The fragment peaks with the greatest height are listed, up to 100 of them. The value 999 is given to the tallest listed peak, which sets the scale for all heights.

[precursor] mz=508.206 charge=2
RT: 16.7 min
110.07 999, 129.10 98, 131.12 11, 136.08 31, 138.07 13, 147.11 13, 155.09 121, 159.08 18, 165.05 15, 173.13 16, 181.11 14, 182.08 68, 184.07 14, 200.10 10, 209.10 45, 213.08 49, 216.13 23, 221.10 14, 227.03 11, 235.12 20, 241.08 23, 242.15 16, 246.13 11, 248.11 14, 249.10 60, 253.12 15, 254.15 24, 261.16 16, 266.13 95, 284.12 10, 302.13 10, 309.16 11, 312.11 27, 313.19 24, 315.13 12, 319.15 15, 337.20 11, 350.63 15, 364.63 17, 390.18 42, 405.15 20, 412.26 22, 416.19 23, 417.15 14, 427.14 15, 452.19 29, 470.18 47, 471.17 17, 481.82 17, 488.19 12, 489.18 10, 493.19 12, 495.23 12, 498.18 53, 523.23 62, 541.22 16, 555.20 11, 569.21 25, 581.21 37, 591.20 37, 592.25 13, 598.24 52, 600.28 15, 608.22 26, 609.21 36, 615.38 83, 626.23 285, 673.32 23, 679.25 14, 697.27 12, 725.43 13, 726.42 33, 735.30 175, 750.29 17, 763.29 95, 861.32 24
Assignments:
| m/z | ion |
|---|---|
| 182.08 | y1 |
| 253.12 | y2 |
| 390.18 | y3 |
| 493.19 | y4 |
| 679.25 | y6 |
| 750.29 | y7 |
| 266.13 | b2 |
| 452.19 | b4 |
| 523.23 | b5 |
| 626.23 | b6 |
| 763.29 | b7 |
| 861.32 | y8-NH3 |
| 248.11 | b2-H2O |
| 249.10 | b2-NH3 |
| 319.15 | b3-H2O |
| 608.22 | b6-H2O |
| 609.21 | b6-NH3 |
| 495.23 | a5 |
| 598.24 | a6 |
| 735.30 | a7 |
| 181.11 | int HA-CO |
| 200.10 | int QA |
| 209.10 | int HA |
| 213.08 | int CH-CO |
| 241.08 | int CH |
| 312.11 | int ACH |
| 315.13 | int QAD |
| 427.14 | int DACH |
| 110.07 | imm. H |
| 136.08 | imm. Y |
Rank 1: HQADACHAY (0.99)
Share of listed intensity explained: 68%; Bonds covered: 7 of 8; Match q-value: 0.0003; Protein: Legumain (LGMN, Q99538); Taxon: Homo sapiens; Observed mass: 1014.397 Da

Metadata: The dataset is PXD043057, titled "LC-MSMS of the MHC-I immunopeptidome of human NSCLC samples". Sample source (organism): Homo sapiens. The sample: material: lung tumor tissue; clinical group: non-small cell lung carcinoma; extract: MHC class I immunoprecipitation (W6/32), eluted peptides. No protease digestion was performed before the peptides were measured. Spectra were acquired on orbitrap.